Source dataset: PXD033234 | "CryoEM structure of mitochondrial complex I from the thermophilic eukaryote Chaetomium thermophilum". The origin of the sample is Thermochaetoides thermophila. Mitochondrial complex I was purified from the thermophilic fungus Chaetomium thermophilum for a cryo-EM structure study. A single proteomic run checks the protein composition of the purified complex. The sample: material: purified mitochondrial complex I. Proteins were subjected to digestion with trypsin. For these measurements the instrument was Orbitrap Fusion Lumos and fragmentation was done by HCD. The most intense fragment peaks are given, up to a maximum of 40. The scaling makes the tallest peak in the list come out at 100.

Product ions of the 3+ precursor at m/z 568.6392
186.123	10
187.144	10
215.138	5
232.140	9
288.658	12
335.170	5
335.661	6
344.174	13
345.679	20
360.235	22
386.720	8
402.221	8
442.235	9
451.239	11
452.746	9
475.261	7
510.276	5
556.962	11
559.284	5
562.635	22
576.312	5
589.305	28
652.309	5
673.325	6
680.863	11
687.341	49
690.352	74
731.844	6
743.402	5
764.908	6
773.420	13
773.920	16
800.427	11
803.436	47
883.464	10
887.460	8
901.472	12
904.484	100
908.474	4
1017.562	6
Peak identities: 232.140 [y2 +GR], 360.235 [y3 +K], 475.261 [y4 +D], 589.305 [y5 +N], 690.352 [y6 +T], 345.679 [y6(2+)], 803.436 [y7 +I], 402.221 [y7(2+)], 904.484 [y8 +T], 452.746 [y8(2+)], 1017.562 [y9 +I], 680.863 [y12(2+) +TNQ], 773.420 [y14(2+) +GK], 559.284 [b6], 687.341 [b7 +Q], 344.174 [b7(2+)], 800.427 [b8 +I], 901.472 [b9 +T], 451.239 [b9(2+)], 673.325 [y6-NH3], 887.460 [y8-NH3], 764.908 [y14-NH3(2+)], 335.170 [b7-H2O(2+)], 335.661 [b7-NH3(2+)], 883.464 [b9-H2O], 442.235 [b9-H2O(2+)], 562.635 [precursor-H2O(3+)], 186.123 [internal GK], 187.144 [internal IT-CO], 215.138 [internal IT], 773.920 [y14(2+) 13C]
Top candidate: GTGKTNQITITNDKGR - near certain
Formula: C69H122N24O26; Monoisotopic mass: 1702.8962 Da; Precursor error: -0.3 ppm; Explained intensity: 90%; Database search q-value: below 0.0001; Protein match: Heat shock protein 70-like protein (CTHT_0007430, G0RYP6); Residues: 493-508; Taxon: Chaetomium thermophilum